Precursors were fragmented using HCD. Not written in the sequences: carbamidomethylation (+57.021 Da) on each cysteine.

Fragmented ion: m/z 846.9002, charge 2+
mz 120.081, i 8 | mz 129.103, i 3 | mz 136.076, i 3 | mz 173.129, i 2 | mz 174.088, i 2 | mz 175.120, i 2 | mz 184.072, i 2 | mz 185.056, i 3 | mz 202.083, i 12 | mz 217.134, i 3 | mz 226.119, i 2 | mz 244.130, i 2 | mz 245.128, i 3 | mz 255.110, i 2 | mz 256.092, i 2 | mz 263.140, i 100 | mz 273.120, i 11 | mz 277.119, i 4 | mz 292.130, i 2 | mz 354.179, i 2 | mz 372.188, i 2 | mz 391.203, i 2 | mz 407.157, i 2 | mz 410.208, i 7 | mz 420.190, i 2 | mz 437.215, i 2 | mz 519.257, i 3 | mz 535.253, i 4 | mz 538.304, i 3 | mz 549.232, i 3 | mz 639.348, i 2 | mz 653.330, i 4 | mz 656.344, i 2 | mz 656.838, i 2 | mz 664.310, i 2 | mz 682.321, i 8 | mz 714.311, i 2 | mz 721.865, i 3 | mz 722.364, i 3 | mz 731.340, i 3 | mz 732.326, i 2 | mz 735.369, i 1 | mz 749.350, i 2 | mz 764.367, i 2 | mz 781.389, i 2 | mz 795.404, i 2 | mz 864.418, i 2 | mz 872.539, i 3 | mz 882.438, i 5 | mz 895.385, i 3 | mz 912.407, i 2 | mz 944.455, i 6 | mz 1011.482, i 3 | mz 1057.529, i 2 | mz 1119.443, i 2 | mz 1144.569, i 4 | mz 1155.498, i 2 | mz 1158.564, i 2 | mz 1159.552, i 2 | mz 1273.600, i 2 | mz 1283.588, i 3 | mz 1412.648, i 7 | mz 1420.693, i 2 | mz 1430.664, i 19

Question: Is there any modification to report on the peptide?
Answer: No, none to report.

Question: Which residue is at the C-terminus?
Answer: Phenylalanine (F).

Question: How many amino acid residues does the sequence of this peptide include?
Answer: 14 residues long.

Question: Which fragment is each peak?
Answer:
imm F	120.081
imm Y	136.076
a2+	174.088
b2-H2O+	184.072
b2-NH3+	185.056
b2+	202.083
internal-DK	244.130
a3+	245.128
b3-H2O+	255.110
b3-NH3+	256.092
y2+	263.140
b3+	273.120
internal-FE	277.119
internal-YQ	292.130
internal-QDK	372.188
internal-YQD	407.157
y3+	410.208
b4+	420.190
internal-QDKF	519.257
internal-YQDK	535.253
y4+	538.304
b5+	549.232
y5+	653.330
b7-H2O+	731.340
b7-NH3+	732.326
b7+	749.350
b13++	764.367
y6+	781.389
b8-NH3+	895.385
b8+	912.407
y7+	944.455
y8+	1057.529
y9+	1144.569
b10+	1155.498
y10+	1273.600
b11+	1283.588
b12-H2O+	1412.648
y11+	1420.693
b12+	1430.664

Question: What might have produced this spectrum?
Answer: NSAFESLYQDKFPF
Chance of being right: 99%

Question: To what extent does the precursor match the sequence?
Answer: That is an error of +1.6 ppm, since the calculated m/z is 846.8988.

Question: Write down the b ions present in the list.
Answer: b2, b3, b4, b5, b7, b8, b10, b11, b12 and b13.